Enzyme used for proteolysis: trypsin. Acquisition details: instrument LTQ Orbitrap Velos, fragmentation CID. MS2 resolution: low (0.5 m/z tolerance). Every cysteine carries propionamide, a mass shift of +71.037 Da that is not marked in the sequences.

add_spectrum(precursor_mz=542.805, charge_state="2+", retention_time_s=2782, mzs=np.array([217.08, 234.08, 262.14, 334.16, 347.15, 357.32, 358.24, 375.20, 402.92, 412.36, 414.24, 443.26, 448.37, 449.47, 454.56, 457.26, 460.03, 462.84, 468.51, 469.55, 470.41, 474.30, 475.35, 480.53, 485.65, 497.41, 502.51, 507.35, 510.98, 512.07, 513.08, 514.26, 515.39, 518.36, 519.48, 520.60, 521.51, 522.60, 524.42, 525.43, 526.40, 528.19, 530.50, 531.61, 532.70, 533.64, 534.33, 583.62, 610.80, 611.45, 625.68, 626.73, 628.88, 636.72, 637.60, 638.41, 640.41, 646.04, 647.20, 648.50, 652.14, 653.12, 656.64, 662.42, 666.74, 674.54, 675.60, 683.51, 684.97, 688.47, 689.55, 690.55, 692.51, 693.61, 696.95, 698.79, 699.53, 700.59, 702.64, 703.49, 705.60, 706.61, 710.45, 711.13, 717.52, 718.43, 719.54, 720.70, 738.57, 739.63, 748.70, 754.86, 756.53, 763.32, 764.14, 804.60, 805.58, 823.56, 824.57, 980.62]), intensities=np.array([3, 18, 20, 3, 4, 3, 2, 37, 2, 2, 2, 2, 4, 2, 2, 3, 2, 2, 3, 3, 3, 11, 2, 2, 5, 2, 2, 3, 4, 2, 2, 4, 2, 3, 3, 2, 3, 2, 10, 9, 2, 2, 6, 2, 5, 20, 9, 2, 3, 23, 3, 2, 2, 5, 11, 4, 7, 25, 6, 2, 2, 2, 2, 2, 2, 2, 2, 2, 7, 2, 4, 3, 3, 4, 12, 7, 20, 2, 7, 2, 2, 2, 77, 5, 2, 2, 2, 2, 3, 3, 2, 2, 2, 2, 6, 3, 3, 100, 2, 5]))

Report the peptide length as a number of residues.
A total of 9 residues.

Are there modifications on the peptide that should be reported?
No, nothing to report.

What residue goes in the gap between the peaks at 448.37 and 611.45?
Gap: 163.08 | Match: tyrosine (Y) | Residue mass: 163.06

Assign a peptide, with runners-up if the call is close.
NFIVYTSLK, probability 99%

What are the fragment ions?
234.08: a2, 262.14: b2, 357.32: b3-H2O, 375.20: b3, 448.37: y4, 457.26: b4-NH3, 474.30: b4, 475.35: b4 M+1, 533.64: prec-H2O++, 611.45: y5, 692.51: y6-H2O, 710.45: y6, 805.58: y7-H2O, 823.56: y7, 824.57: y7 M+1